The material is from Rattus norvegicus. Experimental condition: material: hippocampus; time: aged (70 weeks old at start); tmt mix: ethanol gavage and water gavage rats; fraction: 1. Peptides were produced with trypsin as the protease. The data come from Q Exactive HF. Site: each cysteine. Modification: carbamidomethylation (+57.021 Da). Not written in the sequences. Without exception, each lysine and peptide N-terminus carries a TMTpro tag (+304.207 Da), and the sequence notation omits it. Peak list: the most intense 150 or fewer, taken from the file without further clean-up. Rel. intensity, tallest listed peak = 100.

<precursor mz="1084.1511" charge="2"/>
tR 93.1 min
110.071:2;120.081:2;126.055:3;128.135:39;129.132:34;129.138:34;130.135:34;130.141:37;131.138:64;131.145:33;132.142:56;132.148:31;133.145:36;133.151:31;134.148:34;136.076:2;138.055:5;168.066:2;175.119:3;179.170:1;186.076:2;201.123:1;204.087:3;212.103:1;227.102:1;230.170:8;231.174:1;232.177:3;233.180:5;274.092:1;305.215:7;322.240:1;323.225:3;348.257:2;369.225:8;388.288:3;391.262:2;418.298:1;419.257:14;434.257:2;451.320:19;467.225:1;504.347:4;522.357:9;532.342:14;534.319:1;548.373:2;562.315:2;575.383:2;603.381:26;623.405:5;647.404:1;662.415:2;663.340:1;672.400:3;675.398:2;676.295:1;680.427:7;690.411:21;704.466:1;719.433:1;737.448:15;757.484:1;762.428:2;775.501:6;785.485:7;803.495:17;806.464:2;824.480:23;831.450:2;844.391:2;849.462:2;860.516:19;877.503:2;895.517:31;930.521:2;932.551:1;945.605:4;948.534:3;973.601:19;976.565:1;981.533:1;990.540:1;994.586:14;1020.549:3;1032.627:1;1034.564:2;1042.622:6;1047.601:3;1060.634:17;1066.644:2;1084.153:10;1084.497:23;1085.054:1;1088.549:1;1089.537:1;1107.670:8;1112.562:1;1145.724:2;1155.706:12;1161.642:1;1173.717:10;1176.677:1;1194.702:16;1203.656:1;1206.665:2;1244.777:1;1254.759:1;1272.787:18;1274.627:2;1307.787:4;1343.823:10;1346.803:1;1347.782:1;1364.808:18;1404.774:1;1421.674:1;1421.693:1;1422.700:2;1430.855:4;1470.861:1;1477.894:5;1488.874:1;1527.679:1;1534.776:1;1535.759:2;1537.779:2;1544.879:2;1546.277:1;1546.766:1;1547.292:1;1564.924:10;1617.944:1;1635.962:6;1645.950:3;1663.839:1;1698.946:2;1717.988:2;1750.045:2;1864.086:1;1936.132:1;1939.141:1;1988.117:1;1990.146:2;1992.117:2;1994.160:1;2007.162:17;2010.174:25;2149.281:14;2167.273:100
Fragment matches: 451.320 -> y1 +K; 522.357 -> y2 +A; 623.405 -> y3 +T; 680.427 -> y4 +G; 737.448 -> y5 +G; 824.480 -> y6 +S; 895.517 -> y7 +A; 994.586 -> y8 +V; 1107.670 -> y9 +L; 1194.702 -> y10 +S; 1307.787 -> y11 +L; 1364.808 -> y12 +G; 1477.894 -> y13 +L; 1564.924 -> y14 +S; 1635.962 -> y15 +A; 419.257 -> b1 +N; 532.342 -> b2 +L; 603.381 -> b3 +A; 690.411 -> b4 +S; 803.495 -> b5 +L; 860.516 -> b6 +G; 973.601 -> b7 +L; 1060.634 -> b8 +S; 1173.717 -> b9 +L; 1272.787 -> b10 +V; 1343.823 -> b11 +A; 1430.855 -> b12 +S; 1645.950 -> b15 +GGT; 662.415 -> y4-H2O; 719.433 -> y5-H2O; 806.464 -> y6-H2O; 877.503 -> y7-H2O; 1346.803 -> y12-H2O; 1347.782 -> y12-NH3; 1617.944 -> y15-H2O; 672.400 -> b4-H2O; 785.485 -> b5-H2O; 1042.622 -> b8-H2O; 1155.706 -> b9-H2O; 1470.861 -> b13-NH3; 391.262 -> a1; 504.347 -> a2; 575.383 -> a3; 775.501 -> a5; 945.605 -> a7; 1145.724 -> a9; 1084.153 -> precursor(2+); 201.123 -> internal SL; 305.215 -> intact tag; 128.135 -> tag reporter; 129.132 -> tag reporter; 129.138 -> tag reporter; 130.135 -> tag reporter; 130.141 -> tag reporter; 131.138 -> tag reporter; 131.145 -> tag reporter; 132.142 -> tag reporter; 132.148 -> tag reporter; 133.145 -> tag reporter; 133.151 -> tag reporter; 134.148 -> tag reporter
Potential peptides:
1. NLASLGLSLVASGGTAK | near certain, 99%
Modifications: only the fixed ones
Matched intensity: 74%
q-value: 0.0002
Source protein: Bifunctional purine biosynthesis protein ATIC (Atic, O35567)
Taxon: Rattus norvegicus
Observed mass: 2166.288 Da
Stretches of unproven order: none